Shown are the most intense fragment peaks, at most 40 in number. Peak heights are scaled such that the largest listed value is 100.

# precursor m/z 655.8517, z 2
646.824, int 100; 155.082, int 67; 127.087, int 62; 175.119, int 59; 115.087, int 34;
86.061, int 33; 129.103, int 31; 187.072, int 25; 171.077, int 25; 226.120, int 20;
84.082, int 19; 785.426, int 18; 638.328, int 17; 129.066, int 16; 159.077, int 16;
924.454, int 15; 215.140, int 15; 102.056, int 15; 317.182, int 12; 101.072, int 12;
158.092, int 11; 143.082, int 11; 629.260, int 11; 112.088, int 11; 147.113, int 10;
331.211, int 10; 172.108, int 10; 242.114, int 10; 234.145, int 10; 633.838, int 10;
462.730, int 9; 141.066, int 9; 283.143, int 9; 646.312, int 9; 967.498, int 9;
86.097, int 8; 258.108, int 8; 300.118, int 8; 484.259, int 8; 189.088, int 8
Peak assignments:
175.12: y1
331.21: y3
785.43: y9
155.08: b2
226.12: b3
283.14: b4
158.09: y1-NH3
127.09: a2
112.09: immonium R-NH3
Likeliest peptide: GPAGSRGATGPAGVR, leaning
Measured neutral mass: 1309.689 Da

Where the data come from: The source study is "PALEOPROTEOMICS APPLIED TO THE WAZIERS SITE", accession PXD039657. 5 mg bone samples digested by eFASP; LC-MS/MS on U3000 RSLC nano-HPLC coupled to Orbitrap Q Exactive Plus. Protease for the digest: trypsin. The measurements were made on Q Exactive Plus.